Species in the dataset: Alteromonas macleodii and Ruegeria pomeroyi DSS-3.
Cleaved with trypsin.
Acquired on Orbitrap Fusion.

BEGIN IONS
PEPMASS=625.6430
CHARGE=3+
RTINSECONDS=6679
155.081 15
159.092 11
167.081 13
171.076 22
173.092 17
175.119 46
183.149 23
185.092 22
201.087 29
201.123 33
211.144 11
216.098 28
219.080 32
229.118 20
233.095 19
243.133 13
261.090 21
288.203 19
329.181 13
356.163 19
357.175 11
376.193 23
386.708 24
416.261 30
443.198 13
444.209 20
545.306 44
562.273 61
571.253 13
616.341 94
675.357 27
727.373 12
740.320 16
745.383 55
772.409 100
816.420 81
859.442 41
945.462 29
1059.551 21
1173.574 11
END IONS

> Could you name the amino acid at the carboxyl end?
R = arginine.

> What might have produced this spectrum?
1) EMLSQIDLEAEAEQLR, very high

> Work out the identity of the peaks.
int EA-CO	173.092
y1	175.119
int EA	201.087
int LS	201.123
int SQ	216.098
int ID	229.118
a2	233.095
int LE	243.133
b2	261.090
y2	288.203
int LSQ	329.181
b3-H2O	356.163
int QID	357.175
y3	416.261
b4-H2O	443.198
int SQID	444.209
y4	545.306
b5-H2O	571.253
y5	616.341
y6-H2O	727.373
y6	745.383
y7	816.420
y8	945.462
y10	1173.574
Probable co-eluting peptide: DMQTNDLSLSPLWSNR, charge 3, m/z 626.30; its peaks: y3 376.193, y4 562.273, y5 675.357, y6 772.409, y7 859.442, y9 1059.551